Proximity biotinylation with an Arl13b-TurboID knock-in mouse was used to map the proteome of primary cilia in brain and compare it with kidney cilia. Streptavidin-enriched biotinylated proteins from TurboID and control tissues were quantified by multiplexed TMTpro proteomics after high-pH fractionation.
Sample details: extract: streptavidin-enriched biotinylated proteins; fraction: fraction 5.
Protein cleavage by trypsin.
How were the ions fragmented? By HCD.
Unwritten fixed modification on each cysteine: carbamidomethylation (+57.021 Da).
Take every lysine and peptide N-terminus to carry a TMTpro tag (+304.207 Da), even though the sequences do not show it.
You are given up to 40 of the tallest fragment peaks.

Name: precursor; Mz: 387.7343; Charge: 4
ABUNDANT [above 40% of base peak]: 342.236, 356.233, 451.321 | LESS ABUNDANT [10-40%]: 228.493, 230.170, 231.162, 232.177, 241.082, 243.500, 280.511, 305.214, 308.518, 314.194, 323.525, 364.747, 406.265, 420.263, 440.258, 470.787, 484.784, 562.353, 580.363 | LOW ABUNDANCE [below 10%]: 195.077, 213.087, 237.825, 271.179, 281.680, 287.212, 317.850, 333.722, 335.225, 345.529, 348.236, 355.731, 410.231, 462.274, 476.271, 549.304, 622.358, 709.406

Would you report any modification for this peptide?
No, nothing to report.

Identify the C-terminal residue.
Lysine [K].

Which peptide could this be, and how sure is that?
RIHQEEK, probability 99%

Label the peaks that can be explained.
y1 (451.321) | y2 (580.363) | y3 (709.406) | b1++ (231.162) | b3++ (356.233) | b3+++ (237.825) | b4++ (420.263) | b4+++ (280.511) | b5++ (484.784) | b5+++ (323.525) | b6++ (549.304) | y2-H2O (562.353) | y2-H2O++ (281.680) | y4-H2O++ (410.231) | b5-NH3++ (476.271) | intact tag (305.214)

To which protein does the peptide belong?
Septin-8 (Septin8, Q8CHH9), residues 375 to 381.

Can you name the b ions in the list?
b1, b3, b4, b5 and b6.

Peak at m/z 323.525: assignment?
m/z 323.525 corresponds to b5+++, i.e. the first 5 residues (RIHQE), charge 3+.

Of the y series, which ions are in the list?
y1, y2 and y3.